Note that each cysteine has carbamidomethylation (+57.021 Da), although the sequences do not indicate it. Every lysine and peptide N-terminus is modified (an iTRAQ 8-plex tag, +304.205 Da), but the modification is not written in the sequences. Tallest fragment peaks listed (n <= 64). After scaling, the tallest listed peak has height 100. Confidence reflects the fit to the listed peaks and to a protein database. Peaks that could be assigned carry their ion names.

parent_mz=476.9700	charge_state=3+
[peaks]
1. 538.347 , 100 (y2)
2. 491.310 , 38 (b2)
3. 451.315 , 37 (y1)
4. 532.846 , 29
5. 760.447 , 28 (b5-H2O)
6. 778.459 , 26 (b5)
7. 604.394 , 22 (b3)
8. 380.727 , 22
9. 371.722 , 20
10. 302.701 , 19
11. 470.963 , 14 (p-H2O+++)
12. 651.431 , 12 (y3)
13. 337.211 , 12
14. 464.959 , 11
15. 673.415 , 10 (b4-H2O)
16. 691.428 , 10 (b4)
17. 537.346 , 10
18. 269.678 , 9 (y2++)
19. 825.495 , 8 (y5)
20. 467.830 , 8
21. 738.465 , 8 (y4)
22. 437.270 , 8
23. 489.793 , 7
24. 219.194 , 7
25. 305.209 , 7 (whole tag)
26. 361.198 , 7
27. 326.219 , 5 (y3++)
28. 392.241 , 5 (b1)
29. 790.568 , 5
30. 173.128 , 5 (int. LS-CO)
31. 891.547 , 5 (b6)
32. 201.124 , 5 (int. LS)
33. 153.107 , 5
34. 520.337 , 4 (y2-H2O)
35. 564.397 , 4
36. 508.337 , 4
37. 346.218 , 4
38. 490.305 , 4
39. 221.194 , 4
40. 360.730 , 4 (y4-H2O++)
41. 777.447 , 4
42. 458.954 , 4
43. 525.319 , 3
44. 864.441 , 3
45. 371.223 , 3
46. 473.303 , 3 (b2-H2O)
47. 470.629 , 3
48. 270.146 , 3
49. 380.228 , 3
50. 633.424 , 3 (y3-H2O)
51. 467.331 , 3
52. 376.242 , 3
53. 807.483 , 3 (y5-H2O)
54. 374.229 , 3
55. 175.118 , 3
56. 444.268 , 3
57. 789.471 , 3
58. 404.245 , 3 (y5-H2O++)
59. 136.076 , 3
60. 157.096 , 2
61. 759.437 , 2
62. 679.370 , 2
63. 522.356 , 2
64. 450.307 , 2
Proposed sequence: SVLSSLSK
Estimated probability: 99%
Mods: only the fixed ones
Calculated mass: 1427.8809 Da
Mass error: +5.1 ppm
Share of listed intensity explained: 60%
Bonds covered: 7 of 7
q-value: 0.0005
Precursor neutral mass: 1427.888 Da

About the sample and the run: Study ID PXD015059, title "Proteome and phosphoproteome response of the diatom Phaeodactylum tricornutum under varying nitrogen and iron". Species sampled: Phaeodactylum tricornutum. Sample conditions: material: cells. The digesting enzyme was trypsin. Instrument = LTQ Orbitrap Velos.